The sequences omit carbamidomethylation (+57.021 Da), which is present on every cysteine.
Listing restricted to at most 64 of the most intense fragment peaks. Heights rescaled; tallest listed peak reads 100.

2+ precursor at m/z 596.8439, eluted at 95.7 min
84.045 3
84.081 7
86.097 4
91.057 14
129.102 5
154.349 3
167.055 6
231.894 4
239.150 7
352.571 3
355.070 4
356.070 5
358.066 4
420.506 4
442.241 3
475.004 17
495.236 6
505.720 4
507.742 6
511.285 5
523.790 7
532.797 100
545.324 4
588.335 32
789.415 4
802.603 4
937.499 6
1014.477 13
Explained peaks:
| m/z | ion |
|---|---|
| 84.045 | immonium E-18 |
| 84.081 | immonium K-17 |
| 129.102 | y(1)-18 |
| 239.150 | b(2)-17 |
| 442.241 | b(4) |
| 523.790 | b(9)^2 |
| 588.335 | precursor-17^2 |
| 789.415 | b(7) |
| 937.499 | y(8) |
Rank 1: VRGETFVTRK
Chance of being right: 90%
PTMs: none | Elemental formula: C52H89N17O15 | Monoisotopic mass: 1191.6724 Da | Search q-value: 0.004

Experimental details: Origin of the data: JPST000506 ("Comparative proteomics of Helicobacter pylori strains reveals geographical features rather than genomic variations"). Sample details: organism: Helicobacter pylori. Digestion: trypsin.